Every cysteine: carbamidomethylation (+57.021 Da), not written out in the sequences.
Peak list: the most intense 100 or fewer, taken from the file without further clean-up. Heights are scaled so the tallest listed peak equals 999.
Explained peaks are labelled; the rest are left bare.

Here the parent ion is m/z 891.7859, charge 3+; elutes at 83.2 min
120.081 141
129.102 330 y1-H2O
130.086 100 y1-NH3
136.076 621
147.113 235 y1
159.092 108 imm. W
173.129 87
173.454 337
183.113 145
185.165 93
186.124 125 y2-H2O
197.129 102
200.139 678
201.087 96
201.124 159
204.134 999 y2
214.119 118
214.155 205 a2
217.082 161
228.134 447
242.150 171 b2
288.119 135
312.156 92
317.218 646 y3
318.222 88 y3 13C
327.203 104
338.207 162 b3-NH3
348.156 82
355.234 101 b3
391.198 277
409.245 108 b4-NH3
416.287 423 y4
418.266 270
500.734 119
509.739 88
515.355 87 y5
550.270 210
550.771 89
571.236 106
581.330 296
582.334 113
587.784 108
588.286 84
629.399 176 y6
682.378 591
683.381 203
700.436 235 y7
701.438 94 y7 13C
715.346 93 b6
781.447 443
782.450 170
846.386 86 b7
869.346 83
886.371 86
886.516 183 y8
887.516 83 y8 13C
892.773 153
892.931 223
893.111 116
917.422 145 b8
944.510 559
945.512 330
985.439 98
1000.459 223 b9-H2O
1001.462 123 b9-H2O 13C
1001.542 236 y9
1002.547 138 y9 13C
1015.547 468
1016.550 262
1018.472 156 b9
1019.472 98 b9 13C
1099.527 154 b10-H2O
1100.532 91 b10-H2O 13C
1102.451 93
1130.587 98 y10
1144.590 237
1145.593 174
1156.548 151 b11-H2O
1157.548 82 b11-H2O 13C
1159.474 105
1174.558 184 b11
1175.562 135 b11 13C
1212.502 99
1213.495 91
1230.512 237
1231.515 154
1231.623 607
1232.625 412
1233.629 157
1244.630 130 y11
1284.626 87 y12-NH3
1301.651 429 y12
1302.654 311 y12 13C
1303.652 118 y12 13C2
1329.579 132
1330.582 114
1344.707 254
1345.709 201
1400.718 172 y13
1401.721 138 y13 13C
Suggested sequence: QILAECMATVGVVGNEDWANVVIGK
Conf.: almost certain
Chemical formula: C116H189N31O37S2
Monoisotopic mass: 2672.3302 Da
Error: +2.1 ppm
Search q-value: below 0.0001
Taxon: Sulfurospirillum multivorans
Precursor neutral mass: 2672.336 Da
Order taken from the database: Q1-I2, A4-C6, V10-G11

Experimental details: The study covers Sulfurospirillum multivorans and Sulfurospirillum cavolei NBRC 109482. The sample: material: cells; extract: crude extract, short SDS gel cleanup. For digestion, trypsin was used. Mass spectrometer Orbitrap Fusion, fragmentation HCD.